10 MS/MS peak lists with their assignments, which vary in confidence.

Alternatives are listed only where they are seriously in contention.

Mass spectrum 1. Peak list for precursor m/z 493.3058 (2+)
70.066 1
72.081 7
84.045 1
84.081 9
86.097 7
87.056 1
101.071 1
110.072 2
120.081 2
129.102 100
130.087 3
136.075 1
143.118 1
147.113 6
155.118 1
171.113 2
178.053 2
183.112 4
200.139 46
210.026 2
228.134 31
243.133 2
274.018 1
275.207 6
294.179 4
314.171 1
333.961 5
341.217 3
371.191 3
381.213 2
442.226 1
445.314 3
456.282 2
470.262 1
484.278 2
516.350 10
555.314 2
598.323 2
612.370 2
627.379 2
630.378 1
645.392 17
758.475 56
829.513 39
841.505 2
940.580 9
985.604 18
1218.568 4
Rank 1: NLIEQIKK, probability 0.99
Precursor error: +0.3 ppm | Matched intensity: 76% | Order not fixed by the main ion series: N1-L2
Interpreted peaks:
  129.102 y1-18
  758.475 y6
  200.139 a2
  228.134 b2
  985.604 prec
  645.392 y5
  516.350 y4
  84.081 immonium K-17
  86.097 immonium L/I
  147.113 y1
  275.207 y2
  130.087 y1-17
  341.217 b3
  371.191 int IEQ
  627.379 y5-18
  484.278 int LIEQ
  598.323 b5
  243.133 int IE
  470.262 b4
  84.045 immonium E-18
  87.056 a1
  101.071 immonium Q

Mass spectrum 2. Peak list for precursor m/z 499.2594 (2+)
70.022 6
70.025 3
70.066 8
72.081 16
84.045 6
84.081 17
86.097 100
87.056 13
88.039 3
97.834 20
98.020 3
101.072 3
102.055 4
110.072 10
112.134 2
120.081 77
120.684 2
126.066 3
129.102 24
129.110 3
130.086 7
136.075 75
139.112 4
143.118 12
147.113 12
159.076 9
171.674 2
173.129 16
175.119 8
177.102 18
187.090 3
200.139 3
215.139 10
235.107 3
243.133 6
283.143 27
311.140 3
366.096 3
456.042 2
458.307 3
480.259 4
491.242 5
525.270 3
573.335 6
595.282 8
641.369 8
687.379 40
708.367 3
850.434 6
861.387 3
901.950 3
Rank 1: FYNS[Formyl]LAVR, probability 0.70
Interpreted peaks:
  86.097 immonium L/I
  120.081 immonium F
  136.075 immonium Y
  687.379 y6
  283.143 a2
  72.081 immonium V
  87.056 immonium N
  175.119 y1
  850.434 y7
  573.335 y5
  458.307 y4
  311.140 b2

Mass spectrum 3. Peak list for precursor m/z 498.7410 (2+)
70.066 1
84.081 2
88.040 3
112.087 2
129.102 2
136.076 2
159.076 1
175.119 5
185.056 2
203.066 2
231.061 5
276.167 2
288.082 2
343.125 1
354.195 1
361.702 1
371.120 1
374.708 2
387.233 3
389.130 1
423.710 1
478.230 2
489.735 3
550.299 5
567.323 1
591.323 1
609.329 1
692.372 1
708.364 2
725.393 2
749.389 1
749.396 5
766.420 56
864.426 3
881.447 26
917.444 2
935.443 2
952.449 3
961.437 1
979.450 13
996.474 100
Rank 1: none found

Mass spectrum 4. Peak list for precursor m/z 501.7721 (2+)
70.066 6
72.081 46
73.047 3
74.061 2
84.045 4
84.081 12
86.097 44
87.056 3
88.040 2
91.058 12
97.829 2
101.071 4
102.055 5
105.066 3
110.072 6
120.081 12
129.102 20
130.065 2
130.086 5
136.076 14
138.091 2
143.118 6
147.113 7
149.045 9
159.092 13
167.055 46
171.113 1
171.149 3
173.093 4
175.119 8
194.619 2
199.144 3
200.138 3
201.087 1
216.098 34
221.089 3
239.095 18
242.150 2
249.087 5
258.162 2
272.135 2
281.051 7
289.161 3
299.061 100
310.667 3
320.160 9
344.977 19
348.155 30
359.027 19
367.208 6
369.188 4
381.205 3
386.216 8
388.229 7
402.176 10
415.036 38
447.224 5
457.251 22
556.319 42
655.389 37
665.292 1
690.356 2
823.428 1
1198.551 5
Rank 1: [Formyl]-GYVVVAPNR, probability 0.85
Precursor error: +0.2 ppm | Matched intensity: 32% | Order not fixed by the main ion series: G1-Y2
Interpreted peaks:
  72.081 immonium V
  556.319 y5
  655.389 y6
  348.155 b3
  457.251 y4
  136.076 immonium Y
  320.160 a3
  175.119 y1
  386.216 y3
  70.066 immonium P
  447.224 b4
  249.087 b2
  369.188 y3-17
  289.161 y2
  221.089 a2
  87.056 immonium N
  272.135 y2-17

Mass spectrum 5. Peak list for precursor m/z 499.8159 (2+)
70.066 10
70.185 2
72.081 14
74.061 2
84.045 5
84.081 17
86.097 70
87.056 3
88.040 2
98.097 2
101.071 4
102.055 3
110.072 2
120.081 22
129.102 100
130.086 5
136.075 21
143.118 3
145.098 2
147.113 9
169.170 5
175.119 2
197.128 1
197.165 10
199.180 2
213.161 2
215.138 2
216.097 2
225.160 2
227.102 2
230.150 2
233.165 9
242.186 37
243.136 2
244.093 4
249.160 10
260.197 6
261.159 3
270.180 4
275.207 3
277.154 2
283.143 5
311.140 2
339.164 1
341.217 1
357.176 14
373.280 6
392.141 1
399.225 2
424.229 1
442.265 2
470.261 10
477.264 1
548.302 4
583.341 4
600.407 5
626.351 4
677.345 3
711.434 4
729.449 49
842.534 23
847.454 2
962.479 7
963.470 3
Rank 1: [Carbamidomethyl]-VIENIILK, probability 0.45 or [Carbamidomethyl]-VIENLILK, probability 0.45
Interpreted peaks, taking the likeliest candidate:
  129.102 a1
  86.097 immonium L/I
  729.449 y6
  242.186 a2
  842.534 y7
  84.081 immonium K-17
  72.081 immonium V
  357.176 int IEN
  470.261 int IENI
  147.113 y1
  260.197 y2
  373.280 y3
  84.045 immonium E-18
  130.086 y1-17
  600.407 y5
  270.180 b2
  711.434 y6-18
  626.351 b5
  244.093 int EN
  102.055 immonium E
  87.056 immonium N
  215.138 int IE-28
  243.136 int IE
  399.225 b3
  216.097 int EN-28
  339.164 int IEN-18
  341.217 int NII

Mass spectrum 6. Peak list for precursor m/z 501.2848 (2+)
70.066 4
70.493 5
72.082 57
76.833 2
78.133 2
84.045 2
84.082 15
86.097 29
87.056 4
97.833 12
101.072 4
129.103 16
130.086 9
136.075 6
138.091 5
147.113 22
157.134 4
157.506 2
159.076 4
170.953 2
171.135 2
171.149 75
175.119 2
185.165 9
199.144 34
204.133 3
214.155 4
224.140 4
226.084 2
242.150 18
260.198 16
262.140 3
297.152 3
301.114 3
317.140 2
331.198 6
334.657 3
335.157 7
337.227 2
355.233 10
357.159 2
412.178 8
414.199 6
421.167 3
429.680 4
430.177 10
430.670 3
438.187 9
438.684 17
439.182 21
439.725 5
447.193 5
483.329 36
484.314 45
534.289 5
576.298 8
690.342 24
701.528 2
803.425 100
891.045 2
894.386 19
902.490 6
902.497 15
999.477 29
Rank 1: VVLNE[Carbamidomethyl]KDK, probability 0.65 or VVLNEK[Carbamidomethyl]DK, probability 0.05
Interpreted peaks, taking the likeliest candidate:
  803.425 y6
  171.149 a2
  72.082 immonium V
  199.144 b2
  86.097 immonium L/I
  690.342 y5
  147.113 y1
  129.103 y1-18
  84.082 immonium K-17
  902.497 y7
  130.086 y1-17
  576.298 y4
  414.199 int LNE[Carbamidomethyl]
  87.056 immonium N
  301.114 int NE[Carbamidomethyl]
  262.140 y2

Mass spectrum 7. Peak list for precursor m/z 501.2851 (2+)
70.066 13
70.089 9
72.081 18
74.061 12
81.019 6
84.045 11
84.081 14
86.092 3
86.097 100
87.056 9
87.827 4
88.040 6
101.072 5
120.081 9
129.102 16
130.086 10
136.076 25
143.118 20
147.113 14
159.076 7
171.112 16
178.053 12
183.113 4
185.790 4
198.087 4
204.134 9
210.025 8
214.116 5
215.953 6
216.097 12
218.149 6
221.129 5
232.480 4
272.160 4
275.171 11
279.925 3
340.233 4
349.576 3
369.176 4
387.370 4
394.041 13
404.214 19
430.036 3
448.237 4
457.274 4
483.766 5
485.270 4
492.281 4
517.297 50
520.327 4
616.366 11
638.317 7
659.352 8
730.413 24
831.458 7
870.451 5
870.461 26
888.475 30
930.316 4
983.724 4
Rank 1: LGTNVIE[Carbamidomethyl]AK, probability 0.70
Interpreted peaks:
  86.097 immonium L/I
  517.297 y4
  888.475 y8
  870.461 y8-18
  730.413 y6
  143.118 a2
  404.214 y3
  72.081 immonium V
  129.102 y1-18
  171.112 b2
  147.113 y1
  84.081 immonium K-17
  216.097 int TN
  74.061 immonium T
  616.366 y5
  130.086 y1-17
  87.056 immonium N
  159.076 int GT
  831.458 y7
  218.149 y2
  214.116 int NV
  457.274 a5
  485.270 b5
  492.281 prec-18^2
  198.087 int TN-18
  369.176 b4-17
  272.160 b3

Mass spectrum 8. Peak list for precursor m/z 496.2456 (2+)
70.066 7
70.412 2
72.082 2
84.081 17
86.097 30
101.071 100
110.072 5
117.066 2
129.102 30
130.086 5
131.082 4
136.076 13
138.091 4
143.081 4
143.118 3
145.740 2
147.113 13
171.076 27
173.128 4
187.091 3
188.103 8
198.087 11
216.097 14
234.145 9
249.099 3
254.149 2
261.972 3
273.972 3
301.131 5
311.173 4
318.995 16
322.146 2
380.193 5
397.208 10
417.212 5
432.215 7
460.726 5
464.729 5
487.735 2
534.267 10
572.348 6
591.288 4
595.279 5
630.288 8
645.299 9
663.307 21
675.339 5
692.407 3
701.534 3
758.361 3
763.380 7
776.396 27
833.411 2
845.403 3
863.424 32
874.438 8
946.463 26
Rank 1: [Carbamidomethyl]-ASIEHYSK, probability 0.85
Precursor error: -0.4 ppm | Matched intensity: 69% | Order not fixed by the main ion series: none
Interpreted peaks:
  101.071 a1
  863.424 y7
  129.102 y1-18
  86.097 immonium L/I
  776.396 y6
  663.307 y5
  84.081 immonium K-17
  216.097 b2
  136.076 immonium Y
  147.113 y1
  198.087 b2-18
  534.267 y4
  397.208 y3
  234.145 y2
  645.299 y5-18
  188.103 a2
  432.215 y7^2
  301.131 int HY
  110.072 immonium H
  130.086 y1-17
  380.193 y6-17^2
  595.279 b5
  311.173 b3-18
  845.403 y7-18
  487.735 prec-17^2

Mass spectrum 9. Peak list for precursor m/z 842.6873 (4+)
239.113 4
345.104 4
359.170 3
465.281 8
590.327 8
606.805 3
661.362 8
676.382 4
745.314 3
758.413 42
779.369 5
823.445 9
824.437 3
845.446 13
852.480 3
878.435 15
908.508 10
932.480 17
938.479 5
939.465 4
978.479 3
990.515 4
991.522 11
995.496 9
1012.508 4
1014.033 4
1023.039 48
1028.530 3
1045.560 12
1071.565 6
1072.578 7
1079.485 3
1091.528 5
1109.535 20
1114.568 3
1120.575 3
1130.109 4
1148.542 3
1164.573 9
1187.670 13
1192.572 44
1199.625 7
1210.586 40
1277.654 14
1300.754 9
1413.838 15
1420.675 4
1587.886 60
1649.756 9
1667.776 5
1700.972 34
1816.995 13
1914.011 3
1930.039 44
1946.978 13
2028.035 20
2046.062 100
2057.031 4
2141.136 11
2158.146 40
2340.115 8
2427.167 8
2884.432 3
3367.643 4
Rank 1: IITHPNFNGNTLDNDIMLIK[Carboxymethyl]LSSPATLNSR, probability 0.35
Interpreted peaks:
  2046.062 y18
  1192.572 b11-17
  758.413 y7
  2028.035 y18-18
  932.480 y9
  845.446 y8
  1816.995 y16
  1045.560 y10
  2141.136 y19-18
  1649.756 b15-17
  823.445 b7
  661.362 y6
  590.327 y5
  465.281 b4
  1071.565 y19-17^2
  1091.528 b10-17
  676.382 b6
  1012.508 b18^2
  1420.675 b13-17
  345.104 int DND
  239.113 int TH
  1914.011 y17-17
  1028.530 y10-17
  359.170 y3-17

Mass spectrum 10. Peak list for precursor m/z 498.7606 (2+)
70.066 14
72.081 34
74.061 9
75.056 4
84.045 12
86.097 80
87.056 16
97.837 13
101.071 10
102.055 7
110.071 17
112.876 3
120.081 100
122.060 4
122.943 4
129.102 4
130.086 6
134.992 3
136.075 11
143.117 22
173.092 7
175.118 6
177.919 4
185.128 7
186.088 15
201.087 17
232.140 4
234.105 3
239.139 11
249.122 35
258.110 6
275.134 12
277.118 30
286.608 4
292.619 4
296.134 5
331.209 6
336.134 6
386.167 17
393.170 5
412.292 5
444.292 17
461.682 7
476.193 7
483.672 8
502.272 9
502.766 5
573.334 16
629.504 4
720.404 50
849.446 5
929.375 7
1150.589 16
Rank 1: unassigned

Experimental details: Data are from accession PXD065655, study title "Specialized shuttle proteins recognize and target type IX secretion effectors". Sample origin: Flavobacterium johnsoniae. The study asks which PorP/SprF-like shuttle proteins recognize Type B C-terminal domains (CTDs) of type IX secretion substrates in Flavobacterium johnsoniae. Strains producing sfGFP fused to various CTDs, or periplasmic sfGFP as a control, were cross-linked and anti-GFP pull-downs were analysed by label-free quantitative proteomics, with three biological replicates each injected three times. The proteins had been digested by trypsin. Instrument = Q Exactive Plus. Peaks come from MaxQuant's processed lists, in which most multiply charged fragments are given as 1+.